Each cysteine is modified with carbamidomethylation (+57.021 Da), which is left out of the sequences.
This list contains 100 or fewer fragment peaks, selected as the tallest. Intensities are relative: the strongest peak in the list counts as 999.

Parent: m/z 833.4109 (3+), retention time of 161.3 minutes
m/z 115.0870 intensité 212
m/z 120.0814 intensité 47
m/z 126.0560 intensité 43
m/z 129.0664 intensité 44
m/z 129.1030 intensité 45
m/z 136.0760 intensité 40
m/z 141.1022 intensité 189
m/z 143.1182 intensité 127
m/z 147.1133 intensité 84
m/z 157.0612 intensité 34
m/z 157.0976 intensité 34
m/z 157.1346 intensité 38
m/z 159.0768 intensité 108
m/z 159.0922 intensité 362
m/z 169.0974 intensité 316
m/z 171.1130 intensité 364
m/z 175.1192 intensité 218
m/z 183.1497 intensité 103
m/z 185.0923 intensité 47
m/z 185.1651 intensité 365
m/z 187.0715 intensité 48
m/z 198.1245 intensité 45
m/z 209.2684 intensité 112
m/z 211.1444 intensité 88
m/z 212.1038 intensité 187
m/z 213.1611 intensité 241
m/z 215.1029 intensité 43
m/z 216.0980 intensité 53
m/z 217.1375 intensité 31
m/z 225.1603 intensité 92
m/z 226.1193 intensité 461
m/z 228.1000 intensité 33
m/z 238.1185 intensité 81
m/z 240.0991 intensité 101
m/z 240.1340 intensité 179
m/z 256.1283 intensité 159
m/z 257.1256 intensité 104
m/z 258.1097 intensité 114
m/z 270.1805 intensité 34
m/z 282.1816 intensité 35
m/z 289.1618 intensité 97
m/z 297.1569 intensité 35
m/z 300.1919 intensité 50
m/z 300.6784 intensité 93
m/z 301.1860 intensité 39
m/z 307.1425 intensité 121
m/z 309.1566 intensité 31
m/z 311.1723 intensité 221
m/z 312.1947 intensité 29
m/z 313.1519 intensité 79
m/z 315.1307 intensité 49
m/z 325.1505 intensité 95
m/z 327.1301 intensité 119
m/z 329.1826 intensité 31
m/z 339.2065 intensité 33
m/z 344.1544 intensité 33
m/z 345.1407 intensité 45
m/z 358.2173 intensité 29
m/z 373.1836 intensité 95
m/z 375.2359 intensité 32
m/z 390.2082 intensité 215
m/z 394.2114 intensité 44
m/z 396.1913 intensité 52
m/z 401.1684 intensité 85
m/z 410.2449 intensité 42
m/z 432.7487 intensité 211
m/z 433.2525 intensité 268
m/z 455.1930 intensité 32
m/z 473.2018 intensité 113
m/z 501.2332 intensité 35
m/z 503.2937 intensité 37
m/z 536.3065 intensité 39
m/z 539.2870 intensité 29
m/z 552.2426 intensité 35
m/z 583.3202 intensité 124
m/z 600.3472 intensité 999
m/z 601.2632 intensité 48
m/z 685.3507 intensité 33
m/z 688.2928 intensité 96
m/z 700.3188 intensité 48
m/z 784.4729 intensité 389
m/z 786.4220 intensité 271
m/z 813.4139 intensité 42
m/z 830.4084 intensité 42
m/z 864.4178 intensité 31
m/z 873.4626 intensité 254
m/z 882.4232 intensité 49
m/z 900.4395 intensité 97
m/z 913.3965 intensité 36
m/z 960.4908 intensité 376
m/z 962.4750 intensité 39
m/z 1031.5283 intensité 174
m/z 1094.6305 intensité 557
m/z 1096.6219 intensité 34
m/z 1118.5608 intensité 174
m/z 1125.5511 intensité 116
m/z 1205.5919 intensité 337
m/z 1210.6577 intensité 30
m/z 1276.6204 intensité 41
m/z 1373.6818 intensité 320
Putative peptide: IVSAGEQQSPQPASSASSWPITGGR, probability 99%
Modifications: none | Elemental formula: C106H168N32O38 | Mass error: -3.5 ppm | Bond coverage: 18 of 24 | Protein: Lethal giant larvae homologue 2 domain-containing protein (LLGL1, A0ABI8AGG3) | Protein's organism: Felis catus | Precursor neutral mass: 2497.211 Da
Explained peaks:
- 175.1192: y1
- 289.1618: y3
- 390.2082: y4
- 503.2937: y5
- 600.3472: y6
- 300.6784: y6++
- 786.4220: y7
- 873.4626: y8
- 960.4908: y9
- 1031.5283: y10
- 1118.5608: y11
- 1205.5919: y12
- 1276.6204: y13
- 1373.6818: y14
- 213.1611: b2
- 300.1919: b3
- 685.3507: b7
- 813.4139: b8
- 900.4395: b9
- 1125.5511: b11
- 373.1836: y4-NH3
- 583.3202: y6-NH3
- 962.4750: y19-H2O++
- 282.1816: b3-H2O
- 410.2449: b5-H2O
- 539.2870: b6-H2O
- 882.4232: b9-H2O
- 185.1651: a2
- 129.0664: internal AG
- 141.1022: internal PA-CO
- 157.0976: internal SP-CO
- 159.0768: internal SA
- 169.0974: internal PA
- 183.1497: internal PI-CO
- 185.0923: internal SP
- 187.0715: internal GE
- 198.1245: internal PQ-CO
- 211.1444: internal PI
- 216.0980: internal QS
- 226.1193: internal PQ
- 238.1185: internal PAS-H2O
- 240.0991: internal EQ-H2O
- 256.1283: internal PAS
- 257.1256: internal QQ
- 258.1097: internal EQ
- 297.1569: internal QPA
- 312.1947: internal PIT
- 313.1519: internal QSP
- 315.1307: internal GEQ
- 329.1826: internal ITGG
- 344.1544: internal QQS
- 345.1407: internal SAGE
- 394.2114: internal PQPA
- 473.2018: internal EQQS
- 501.2332: internal PASSAS
- 159.0922: imm. W

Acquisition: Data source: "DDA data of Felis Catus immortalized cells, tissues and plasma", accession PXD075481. Derived from Felis catus. Recorded for this sample: material: brain tissue; health: healthy. Proteins were digested with trypsin. Tandem mass spectra were obtained on Q Exactive HF by means of HCD fragmentation.